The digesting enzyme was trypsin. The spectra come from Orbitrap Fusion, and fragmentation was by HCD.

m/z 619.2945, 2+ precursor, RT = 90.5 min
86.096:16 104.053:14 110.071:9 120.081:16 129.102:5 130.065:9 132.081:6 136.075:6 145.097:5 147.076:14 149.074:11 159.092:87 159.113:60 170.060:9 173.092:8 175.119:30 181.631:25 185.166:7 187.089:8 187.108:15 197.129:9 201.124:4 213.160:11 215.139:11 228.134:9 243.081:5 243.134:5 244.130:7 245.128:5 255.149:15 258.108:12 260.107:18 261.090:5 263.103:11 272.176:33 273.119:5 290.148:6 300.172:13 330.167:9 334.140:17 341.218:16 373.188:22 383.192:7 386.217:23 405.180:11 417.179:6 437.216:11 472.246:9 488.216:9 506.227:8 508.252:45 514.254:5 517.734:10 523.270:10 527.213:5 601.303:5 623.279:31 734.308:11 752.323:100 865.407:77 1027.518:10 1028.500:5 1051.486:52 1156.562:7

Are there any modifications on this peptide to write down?
None to report.

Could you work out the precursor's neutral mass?
1236.574 Da; that is (m/z − 1.00728) times 2.

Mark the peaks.
y1 at 175.119 | y2 at 290.148 | y3 at 437.216 | y4 at 508.252 | y5 at 623.279 | y6 at 752.323 | y7 at 865.407 | y8 at 1051.486 | b2 at 187.108 | b3 at 373.188 | y2-NH3 at 273.119 | y6-H2O at 734.308 | y8-NH3^2 at 517.734 | a2 at 159.113 | int. LE-CO at 215.139 | int. LE at 243.134 | int. FD at 263.103 | int. WL-CO at 272.176 | int. WL at 300.172 | int. DAF at 334.140 | immonium L/I at 86.096 | immonium F at 120.081 | immonium W at 159.092

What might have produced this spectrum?
SVWLEDAFDR (very high, 99%)